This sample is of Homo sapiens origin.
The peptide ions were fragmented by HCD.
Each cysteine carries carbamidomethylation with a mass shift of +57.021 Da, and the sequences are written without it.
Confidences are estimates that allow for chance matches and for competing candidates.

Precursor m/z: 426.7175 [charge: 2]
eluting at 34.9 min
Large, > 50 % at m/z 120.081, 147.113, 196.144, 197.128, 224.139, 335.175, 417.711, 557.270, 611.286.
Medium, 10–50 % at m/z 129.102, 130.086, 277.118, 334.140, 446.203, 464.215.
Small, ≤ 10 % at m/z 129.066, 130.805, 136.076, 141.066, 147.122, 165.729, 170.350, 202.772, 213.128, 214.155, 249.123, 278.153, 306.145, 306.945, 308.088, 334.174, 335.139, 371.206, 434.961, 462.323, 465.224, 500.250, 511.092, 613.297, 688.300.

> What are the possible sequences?
QLFEGMK
Confidence: 0.99

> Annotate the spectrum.
120.081  imm F
335.175  y3
611.286  y5
147.113  y1
557.270  b5-H2O
417.711  prec-H2O++
224.139  b2-H2O
129.102  y1-H2O
130.086  y1-NH3
334.140  int FEG
464.215  y4
446.203  y4-H2O
277.118  int FE
249.123  int FE-CO
214.155  a2
500.250  b4-H2O
371.206  b3-H2O
306.145  y5++
278.153  y2